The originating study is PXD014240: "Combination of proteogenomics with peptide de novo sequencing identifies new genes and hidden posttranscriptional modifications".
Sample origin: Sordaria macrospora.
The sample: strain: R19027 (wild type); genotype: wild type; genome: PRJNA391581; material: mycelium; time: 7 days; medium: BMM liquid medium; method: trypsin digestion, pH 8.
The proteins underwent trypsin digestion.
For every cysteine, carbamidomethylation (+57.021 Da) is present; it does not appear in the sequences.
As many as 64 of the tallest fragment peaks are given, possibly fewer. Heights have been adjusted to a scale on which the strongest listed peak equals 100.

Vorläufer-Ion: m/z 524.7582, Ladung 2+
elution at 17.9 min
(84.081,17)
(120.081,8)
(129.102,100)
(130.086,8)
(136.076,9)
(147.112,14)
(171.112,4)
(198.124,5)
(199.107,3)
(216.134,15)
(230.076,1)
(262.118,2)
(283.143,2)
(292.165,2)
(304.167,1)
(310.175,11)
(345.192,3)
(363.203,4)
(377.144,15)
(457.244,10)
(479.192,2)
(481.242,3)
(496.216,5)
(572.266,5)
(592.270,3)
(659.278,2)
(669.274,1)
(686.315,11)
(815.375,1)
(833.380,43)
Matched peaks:
| m/z | ion |
|---|---|
| 84.08 | imm. K-NH3 |
| 120.08 | imm. F |
| 129.10 | y1-H2O |
| 130.09 | y1-NH3 |
| 136.08 | imm. Y |
| 147.11 | y1 |
| 198.12 | b2-H2O |
| 199.11 | b2-NH3 |
| 216.13 | b2 |
| 230.08 | internal-ND |
| 262.12 | internal-FN |
| 292.17 | y2-H2O |
| 310.18 | y2 |
| 345.19 | b3-H2O |
| 363.20 | b3 |
| 377.14 | internal-FND |
| 457.24 | y3 |
| 481.24 | y7²⁺ |
| 572.27 | y4 |
| 592.27 | b5 |
| 686.32 | y5 |
| 815.38 | y6-H2O |
| 833.38 | y6 |
Leading candidate: SKFNDFYK - 0.99
PTMs: none
Elemental formula: C50H69N11O14
Precursor mass error: -0.7 ppm
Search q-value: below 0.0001
From protein: DNA ligase (SMACR_00082, A0A8S8ZKB7)
Organism: Sordaria macrospora